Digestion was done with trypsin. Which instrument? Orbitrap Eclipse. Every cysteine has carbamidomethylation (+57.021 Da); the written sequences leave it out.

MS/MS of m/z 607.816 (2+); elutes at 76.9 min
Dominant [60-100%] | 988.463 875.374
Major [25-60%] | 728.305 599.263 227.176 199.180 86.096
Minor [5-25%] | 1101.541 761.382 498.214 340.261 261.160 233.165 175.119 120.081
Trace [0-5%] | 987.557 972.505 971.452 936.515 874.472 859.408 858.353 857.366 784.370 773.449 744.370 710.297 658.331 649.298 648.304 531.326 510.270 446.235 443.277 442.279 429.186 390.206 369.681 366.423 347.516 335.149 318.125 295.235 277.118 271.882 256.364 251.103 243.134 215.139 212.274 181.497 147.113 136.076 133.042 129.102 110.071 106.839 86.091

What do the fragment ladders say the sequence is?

The precursor appears at m/z 607.816 with charge 2+; its neutral mass is 1213.617 Da.

y-ion series, C-terminus onward, starting at 19.018 (water plus a proton):
y1 175.119: +156.101 = R
y2 335.149: +160.030 = C(+57.02)
y3 498.214: +163.065 = Y
y4 599.263: +101.049 = T
y5 728.305: +129.042 = E
y6 875.374: +147.069 = F
y7 988.463: +113.089 = L/I
y8 1101.541: +113.078 = L/I
Last y -> MH+ (whole peptide): 113.08 = L/I

From a start of one proton (1.007), the b ions read from the N-terminal end:
b2 227.176: +226.169 = possibly L/I + L/I
b3 340.261: +113.085 = L/I

With a calculated mass of 1213.617 Da, LLIFETYCR is the matched peptide. Telling L from I takes more than these masses.

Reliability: 99%
Assignments:
ion	m/z
imm L/I	86.10
imm F	120.08
imm C(cam)	133.04
imm Y	136.08
y1	175.12
a2	199.18
b2	227.18
int(IF-28)	233.17
int(IF)	261.16
int(FE)	277.12
y2-17	318.13
y2	335.15
b3	340.26
int(IFE)	390.21
y6-18(2+)	429.19
y3	498.21
y4	599.26
y5-18	710.30
y5	728.31
y6-18	857.37
y6-17	858.35
y6	875.37
y7	988.46
y8	1101.54